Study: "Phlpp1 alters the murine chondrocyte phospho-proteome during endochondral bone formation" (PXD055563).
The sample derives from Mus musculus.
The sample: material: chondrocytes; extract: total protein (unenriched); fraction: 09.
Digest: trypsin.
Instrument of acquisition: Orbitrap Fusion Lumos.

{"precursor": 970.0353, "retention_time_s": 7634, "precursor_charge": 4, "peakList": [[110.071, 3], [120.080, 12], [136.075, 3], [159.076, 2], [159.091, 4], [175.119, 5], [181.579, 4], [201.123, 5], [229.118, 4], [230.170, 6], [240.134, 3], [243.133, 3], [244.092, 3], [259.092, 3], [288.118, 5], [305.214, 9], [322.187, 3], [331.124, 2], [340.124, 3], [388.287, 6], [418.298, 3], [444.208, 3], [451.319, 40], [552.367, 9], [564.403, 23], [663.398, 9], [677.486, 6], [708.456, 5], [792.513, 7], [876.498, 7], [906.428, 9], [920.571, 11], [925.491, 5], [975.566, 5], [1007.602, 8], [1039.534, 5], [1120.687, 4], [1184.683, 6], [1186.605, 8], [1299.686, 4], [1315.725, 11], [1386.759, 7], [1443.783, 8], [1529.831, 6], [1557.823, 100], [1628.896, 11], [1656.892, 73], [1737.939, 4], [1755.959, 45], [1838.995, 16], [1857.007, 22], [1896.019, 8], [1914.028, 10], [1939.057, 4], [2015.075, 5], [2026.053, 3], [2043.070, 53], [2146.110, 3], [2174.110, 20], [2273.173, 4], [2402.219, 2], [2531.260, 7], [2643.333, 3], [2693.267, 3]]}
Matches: {"(tmtpro)-RFPQHTIMAGNVVTGEMVEELILSGADIIK(tmtpro)": "near certain"}
Modified residues: a TMTpro tag on the N-terminus and a TMTpro tag on K30
Precursor mass error: -0.5 ppm
Explained intensity: 84%
Protein: GMP reductase 2 (Gmpr2, Q99L27)
Taxon: Mus musculus
Measured neutral mass: 3876.112 Da
Peak identities: imm(H) (110.07) | imm(F) (120.08) | internal TG (159.08) | internal VT (201.12) | internal VE (229.12) | internal EL (243.13) | internal GAD (244.09) | internal EE (259.09) | internal TGE (288.12) | whole tag (305.21) | internal SGAD (331.12) | y1 (451.32) | y2 (564.40) | y3 (677.49) | y4 (792.51) | y6 (920.57) | y7 (1007.60) | y8 (1120.69) | b7 (1184.68) | b8 (1315.73) | b9 (1386.76) | b10 (1443.78) | a11 (1529.83) | b11 (1557.82) | a12 (1628.90) | b12 (1656.89) | b13-H2O (1737.94) | b13 (1755.96) | b14-H2O (1839.00) | b14 (1857.01) | b15-H2O (1896.02) | b15 (1914.03) | prec(2+) (1939.06) | a16 (2015.08) | b16-NH3 (2026.05) | b16 (2043.07) | a17 (2146.11) | b17 (2174.11) | b18 (2273.17) | b19 (2402.22) | b20 (2531.26)